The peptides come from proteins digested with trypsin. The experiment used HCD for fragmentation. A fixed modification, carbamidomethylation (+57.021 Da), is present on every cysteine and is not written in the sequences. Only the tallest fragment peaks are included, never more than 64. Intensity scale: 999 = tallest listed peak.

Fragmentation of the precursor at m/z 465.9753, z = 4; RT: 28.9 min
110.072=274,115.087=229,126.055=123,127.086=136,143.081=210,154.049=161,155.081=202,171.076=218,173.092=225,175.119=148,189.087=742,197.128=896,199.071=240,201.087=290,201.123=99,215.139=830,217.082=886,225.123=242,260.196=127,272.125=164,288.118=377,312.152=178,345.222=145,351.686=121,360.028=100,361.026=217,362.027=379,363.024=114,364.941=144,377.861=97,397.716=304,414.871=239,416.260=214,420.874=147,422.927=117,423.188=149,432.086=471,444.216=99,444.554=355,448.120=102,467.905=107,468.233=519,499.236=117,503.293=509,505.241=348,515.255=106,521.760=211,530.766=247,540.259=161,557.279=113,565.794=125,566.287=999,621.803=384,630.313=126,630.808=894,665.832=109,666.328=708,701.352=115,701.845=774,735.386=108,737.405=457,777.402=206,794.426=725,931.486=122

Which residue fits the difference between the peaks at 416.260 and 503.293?
It works out to 87.033, which fits serine (S) (residue mass 87.032).

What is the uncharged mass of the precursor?
Neutral mass: 1859.872 Da; formula: (m/z − 1.00728) × 4.

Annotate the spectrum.
y1 +R (175.119), y3 +VA (345.222), y4 +A (416.260), y5 +S (503.293), y7 +PH (737.405), y8 +G (794.426), y8++ (397.716), y9 +H (931.486), y10++ +Q(+0.98) (530.766), y11++ +A (566.287), y11+++ (377.861), y12++ +E (630.808), y12+++ (420.874), y13++ +A (666.328), y13+++ (444.554), y14++ +A (701.845), y14+++ (468.233), y16+++ +SE (540.259), y8-NH3 (777.402), y10-H2O++ (521.760), y11-H2O++ (557.279), y12-H2O++ (621.803), b2-H2O (225.123), b3-H2O (312.152), a2 (215.139), int(AA-CO) (115.087), int(GP-CO) (127.086), int(AA) (143.081), int(GP) (155.081), int(EA-CO) (173.092), int(SE-CO) (189.087), int(SE-H2O) (199.071), int(EA) (201.087), int(LS) (201.123), int(SE) (217.082), int(EAA) (272.125), int(SEA) (288.118), H immonium (110.072)

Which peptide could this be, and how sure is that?
ELSEAAEAQ(+0.98)HGPHSAVAR
Conf.: 99%

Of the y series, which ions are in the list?
y1, y3, y4, y5, y7, y8, y9, y10, y11, y12, y13, y14 and y16.

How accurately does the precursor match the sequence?
Referenced to the computed m/z of 465.9763, the error is -2.2 ppm.

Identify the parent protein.
Syntaxin-11 (STX11, O75558), residues 109 to 126.